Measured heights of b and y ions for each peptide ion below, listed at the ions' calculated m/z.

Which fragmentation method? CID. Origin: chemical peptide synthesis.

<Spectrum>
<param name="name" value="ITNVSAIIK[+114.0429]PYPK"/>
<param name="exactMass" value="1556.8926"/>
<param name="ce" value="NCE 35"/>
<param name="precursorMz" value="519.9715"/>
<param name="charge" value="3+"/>
<mz>672.388 504.282 722.912 430.255 746.420 699.404 215.139 373.713 859.504 565.832 586.320 615.366 486.797 244.166 812.488 252.644 428.250 1130.657 407.229 972.588 329.182 527.816 657.874 706.401 1043.625</mz>
<y>999 859 410 350 250 190 160 150 150 130 120 110 90 70 60 40 40 40 30 30 20 20 20 10 10</y>
<annotation>"y(11)++" "y(4)+" "y(12)++" "y(6)++" "y(5)+" "b(7)+" "b(2)+" "y(5)++" "y(6)+" "y(9)++" "b(6)+" "y(10)++" "y(7)++" "y(2)+" "b(8)+" "y(4)++" "b(4)+" "y(9)+" "y(3)+" "y(7)+" "b(3)+" "b(9)++" "b(11)++" "b(12)++" "y(8)+"</annotation>
</Spectrum>

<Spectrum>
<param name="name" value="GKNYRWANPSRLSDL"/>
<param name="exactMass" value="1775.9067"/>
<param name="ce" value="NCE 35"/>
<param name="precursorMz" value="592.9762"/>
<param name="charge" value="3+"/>
<mz>796.402 787.431 739.381 495.749 823.413 394.219 438.727 901.474 657.849 690.378 990.490 186.124 876.448 805.410 451.241 603.346 665.842 765.900</mz>
<y>999 340 240 150 90 80 60 60 40 40 40 30 30 20 10 10 10 10</y>
<annotation>"y(13)++" "y(7)+" "y(12)++" "b(8)++" "b(14)++" "y(7)++" "b(7)++" "y(8)+" "y(11)++" "y(6)+" "b(8)+" "b(2)+" "b(7)+" "b(6)+" "y(8)++" "y(5)+" "b(11)++" "b(13)++"</annotation>
</Spectrum>

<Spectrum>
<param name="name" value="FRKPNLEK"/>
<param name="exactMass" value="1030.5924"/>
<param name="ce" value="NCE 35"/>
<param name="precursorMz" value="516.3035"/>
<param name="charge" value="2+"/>
<mz>885.494 443.251 756.452 728.430 432.272 600.335 643.367 304.177 503.282 378.729 364.719 276.155 389.239 442.769 529.325 147.113 322.187 884.531</mz>
<y>999 440 410 340 250 240 220 190 160 130 120 100 100 60 40 30 20 20</y>
<annotation>"b(7)+" "b(7)++" "b(6)+" "y(6)+" "b(3)+" "y(5)+" "b(5)+" "b(2)+" "y(4)+" "b(6)++" "y(6)++" "y(2)+" "y(3)+" "y(7)++" "b(4)+" "y(1)+" "b(5)++" "y(7)+"</annotation>
</Spectrum>

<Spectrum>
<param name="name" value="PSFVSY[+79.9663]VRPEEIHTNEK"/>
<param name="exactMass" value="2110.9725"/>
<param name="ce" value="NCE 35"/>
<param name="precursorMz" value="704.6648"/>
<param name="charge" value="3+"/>
<mz>686.303 841.383 964.451 890.917 1007.967 676.352 999.474 797.867 431.229 626.818 983.441 332.160 621.781 628.305 861.898 870.432 491.246 548.767 390.198 508.734 518.261 557.260 742.845 761.291 918.919 1096.527 500.241 741.389 811.374 860.359 1016.460 1252.628 371.198 435.719</mz>
<y>999 959 909 719 480 450 240 190 120 120 100 90 90 90 80 80 70 70 60 60 60 60 60 50 50 50 40 40 40 40 30 30 20 10</y>
<annotation>"b(11)++" "y(13)++" "y(15)++" "y(14)++" "y(16)++" "y(11)++" "y(8)+" "y(12)++" "b(4)+" "y(10)++" "b(16)++" "b(3)+" "b(10)++" "y(5)+" "b(14)++" "y(7)+" "y(4)+" "y(9)++" "y(3)+" "b(8)++" "b(5)+" "b(9)++" "b(12)++" "b(6)+" "b(15)++" "y(9)+" "y(8)++" "y(6)+" "b(13)++" "b(7)+" "b(8)+" "y(10)+" "y(6)++" "y(7)++"</annotation>
</Spectrum>